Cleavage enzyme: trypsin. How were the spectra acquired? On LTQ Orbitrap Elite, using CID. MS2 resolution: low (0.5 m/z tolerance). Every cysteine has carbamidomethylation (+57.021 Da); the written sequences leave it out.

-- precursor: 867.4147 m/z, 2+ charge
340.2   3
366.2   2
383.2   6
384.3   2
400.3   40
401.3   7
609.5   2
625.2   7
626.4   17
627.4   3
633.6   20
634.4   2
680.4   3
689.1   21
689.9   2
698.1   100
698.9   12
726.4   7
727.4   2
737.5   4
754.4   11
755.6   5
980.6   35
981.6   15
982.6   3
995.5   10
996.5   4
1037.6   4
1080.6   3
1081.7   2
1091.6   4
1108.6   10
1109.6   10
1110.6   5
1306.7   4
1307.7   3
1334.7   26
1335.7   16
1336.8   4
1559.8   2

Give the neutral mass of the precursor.
Take the m/z, subtract 1.00728, multiply what remains by 2, and you get 1732.815 Da.

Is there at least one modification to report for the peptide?
Yes. To report: cyclisation to pyroglutamate on the N-terminus.

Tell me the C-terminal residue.
Arginine [R].

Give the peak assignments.
340.2 b3, 383.2 y4-17, 384.3 y4-17+i, 400.3 y4, 401.3 y4+i, 609.5 y6-17, 625.2 b5, 626.4 y6, 627.4 y6+i, 633.6 y11^2, 680.4 y7-17, 689.1 y12-18^2, 698.1 y12^2, 726.4 a6, 754.4 b6, 980.6 y9, 981.6 y9+i, 1037.6 b8, 1080.6 a9, 1108.6 b9, 1109.6 y10, 1110.6 y10+i, 1306.7 a11, 1334.7 b11, 1335.7 b11+i, 1559.8 b14

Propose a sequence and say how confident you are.
[Gln->pyro-Glu]-QLDEREPWAPEPGAR
Match probability: 99%